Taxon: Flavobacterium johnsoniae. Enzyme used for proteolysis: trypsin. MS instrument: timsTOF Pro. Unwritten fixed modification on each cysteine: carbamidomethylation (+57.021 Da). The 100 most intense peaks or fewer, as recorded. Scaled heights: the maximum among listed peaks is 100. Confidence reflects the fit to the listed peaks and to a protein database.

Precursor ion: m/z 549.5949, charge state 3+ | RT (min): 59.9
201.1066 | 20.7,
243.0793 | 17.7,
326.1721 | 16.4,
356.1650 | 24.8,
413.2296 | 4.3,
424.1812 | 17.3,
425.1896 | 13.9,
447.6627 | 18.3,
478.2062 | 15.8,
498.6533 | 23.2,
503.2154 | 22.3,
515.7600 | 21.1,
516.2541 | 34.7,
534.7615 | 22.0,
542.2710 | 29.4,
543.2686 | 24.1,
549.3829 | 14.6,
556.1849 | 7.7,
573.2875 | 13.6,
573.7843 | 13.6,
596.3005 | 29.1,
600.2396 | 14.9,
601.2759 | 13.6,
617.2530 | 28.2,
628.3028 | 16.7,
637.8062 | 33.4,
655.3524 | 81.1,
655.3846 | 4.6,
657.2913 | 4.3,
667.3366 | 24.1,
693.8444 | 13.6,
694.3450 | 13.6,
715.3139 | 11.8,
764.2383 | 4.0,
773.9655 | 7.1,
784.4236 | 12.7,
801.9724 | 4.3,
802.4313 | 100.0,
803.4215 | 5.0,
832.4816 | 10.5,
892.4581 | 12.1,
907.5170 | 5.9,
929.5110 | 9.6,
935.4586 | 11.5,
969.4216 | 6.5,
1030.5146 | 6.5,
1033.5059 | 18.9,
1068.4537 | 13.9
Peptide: EMIENPMFIETHR
Est. probability: 0.99
Mods: none | Calculated mass: 1645.7592 Da | Mass error: +2.2 ppm | Share of listed intensity explained: 46% | Backbone bonds with an ion: 7 of 12 | Source protein: Predicted dehydrogenase (SAMN05444388_104131, A0A1M5MCV3) | Taxon: Flavobacterium johnsoniae | Measured neutral mass: 1645.763 Da | Stretches of unproven order: E1-M2, I3-E4, P6-M7, T11-R13
Marked peaks: 243.08 [b2-H2O], 356.17 [b3-H2O], 413.23 [y3], 503.22 [b4], 515.76 [y8(2+)], 542.27 [y4], 600.24 [b5-NH3], 617.25 [b5], 628.30 [y10-H2O(2+)], 655.35 [y5], 693.84 [y11(2+)], 694.35 [y11(2+) 13C], 784.42 [y6-H2O], 802.43 [y6], 1030.51 [y8]